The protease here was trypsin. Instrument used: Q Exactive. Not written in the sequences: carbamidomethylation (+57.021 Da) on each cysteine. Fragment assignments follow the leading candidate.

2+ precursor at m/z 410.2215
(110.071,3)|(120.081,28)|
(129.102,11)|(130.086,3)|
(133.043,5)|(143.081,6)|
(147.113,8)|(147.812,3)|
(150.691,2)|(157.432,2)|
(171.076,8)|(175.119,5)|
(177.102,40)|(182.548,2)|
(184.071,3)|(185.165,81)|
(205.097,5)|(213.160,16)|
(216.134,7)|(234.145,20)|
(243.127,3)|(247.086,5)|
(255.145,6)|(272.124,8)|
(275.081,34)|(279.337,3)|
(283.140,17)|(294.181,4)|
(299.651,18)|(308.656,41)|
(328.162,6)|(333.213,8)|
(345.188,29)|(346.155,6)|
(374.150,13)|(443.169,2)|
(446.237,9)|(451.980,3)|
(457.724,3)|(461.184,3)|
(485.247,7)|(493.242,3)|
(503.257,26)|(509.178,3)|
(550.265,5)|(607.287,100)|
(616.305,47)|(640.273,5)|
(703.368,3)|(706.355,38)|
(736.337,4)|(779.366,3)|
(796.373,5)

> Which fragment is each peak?
y1 (147.113); y2 (234.145); y3 (333.213); y4 (493.242); y5 (550.265); y6 (607.287); y7 (706.355); b2 (213.160); y1-18 (129.102); y1-17 (130.086); y2-18 (216.134); a2 (185.165); internal-GGC (275.081); internal-VGGC (374.150); immonium C(cam) (133.043)

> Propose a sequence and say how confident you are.
IVGGCVSK (0.99)

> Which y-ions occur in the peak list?
y1, y2, y3, y4, y5, y6 and y7.